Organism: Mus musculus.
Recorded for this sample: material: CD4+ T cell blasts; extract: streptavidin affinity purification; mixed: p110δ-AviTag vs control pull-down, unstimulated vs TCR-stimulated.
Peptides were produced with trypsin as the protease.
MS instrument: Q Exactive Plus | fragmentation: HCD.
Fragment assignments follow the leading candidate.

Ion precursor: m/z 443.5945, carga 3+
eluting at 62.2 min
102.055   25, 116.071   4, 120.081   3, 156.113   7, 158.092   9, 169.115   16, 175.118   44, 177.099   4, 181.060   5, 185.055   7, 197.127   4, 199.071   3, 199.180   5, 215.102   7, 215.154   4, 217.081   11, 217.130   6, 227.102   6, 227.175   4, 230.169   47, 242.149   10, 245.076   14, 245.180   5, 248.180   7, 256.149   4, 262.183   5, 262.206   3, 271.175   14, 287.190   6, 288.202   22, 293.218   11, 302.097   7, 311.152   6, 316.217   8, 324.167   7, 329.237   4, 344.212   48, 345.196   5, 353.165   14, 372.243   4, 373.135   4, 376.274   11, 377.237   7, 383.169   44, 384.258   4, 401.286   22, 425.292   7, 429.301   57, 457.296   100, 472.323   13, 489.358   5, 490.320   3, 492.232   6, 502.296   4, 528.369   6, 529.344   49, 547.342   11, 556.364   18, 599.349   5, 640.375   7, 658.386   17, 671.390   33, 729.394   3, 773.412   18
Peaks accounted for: 175.118 is y1 +R, 288.202 is y2 +L, 401.286 is y3 +L, 472.323 is y4 +A, 529.344 is y5 +G, 658.386 is y6 +E, 773.412 is y7 +D, 287.190 is b1 +(+229.16)-G, 344.212 is b2 +G, 457.296 is b3 +I, 556.364 is b4 +V, 671.390 is b5 +D, 158.092 is y1-NH3, 271.175 is y2-NH3, 384.258 is y3-NH3, 640.375 is y6-H2O, 316.217 is a2, 429.301 is a3, 528.369 is a4, 199.180 is internal LL-CO, 215.102 is internal VD, 217.081 is internal DE-CO, 227.175 is internal LL, 242.149 is internal GAL, 245.076 is internal DE, 302.097 is internal DEG, 373.135 is internal DEGA, 102.055 is immonium E, 230.169 is cleaved tag
Proposed peptide: (+229.16)-GGIVDEGALLR
P(correct): 99%
Calculated mass: 1327.7663 Da
Bond coverage: 10 of 10
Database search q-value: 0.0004
Source protein: D-3-phosphoglycerate dehydrogenase (Phgdh, Q61753)
Species: Mus musculus
Measured neutral mass: 1327.762 Da